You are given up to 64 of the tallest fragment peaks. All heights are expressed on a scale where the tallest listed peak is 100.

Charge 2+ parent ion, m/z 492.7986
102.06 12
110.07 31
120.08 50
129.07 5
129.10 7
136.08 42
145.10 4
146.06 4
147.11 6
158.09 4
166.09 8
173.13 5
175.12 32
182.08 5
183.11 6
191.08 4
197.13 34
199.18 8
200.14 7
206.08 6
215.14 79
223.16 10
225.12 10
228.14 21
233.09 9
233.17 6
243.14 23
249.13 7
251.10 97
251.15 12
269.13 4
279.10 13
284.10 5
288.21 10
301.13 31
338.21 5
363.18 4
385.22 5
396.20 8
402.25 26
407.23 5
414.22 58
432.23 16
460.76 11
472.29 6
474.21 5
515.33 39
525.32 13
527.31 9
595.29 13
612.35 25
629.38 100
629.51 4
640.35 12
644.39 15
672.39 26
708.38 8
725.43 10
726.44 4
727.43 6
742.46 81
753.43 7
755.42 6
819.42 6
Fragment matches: a1 102.06, y1-NH3 158.09, y1 175.12, internal-LN-CO 200.14, a2 215.14, b2-H2O 225.12, internal-LN 228.14, b2 243.14, y2 288.21, b3-H2O 338.21, y3-NH3 385.22, y3 402.25, y4 515.33, y5-NH3 612.35, y5 629.38, y6-NH3 725.43, y6 742.46
Sequences that fit:
  ELLNLNLR (99%)
Formula: C43H77N13O13 | Monoisotopic mass: 983.5764 Da | Error: +6.4 ppm | Backbone bonds with an ion: 6 of 7 | Protein match: Mitochondrial translation factor 2 (MTF2, P10849) | Neutral mass: 983.583 Da

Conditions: Derived from Saccharomyces cerevisiae. Protease for the digest: trypsin. Spectra were acquired by HCD fragmentation.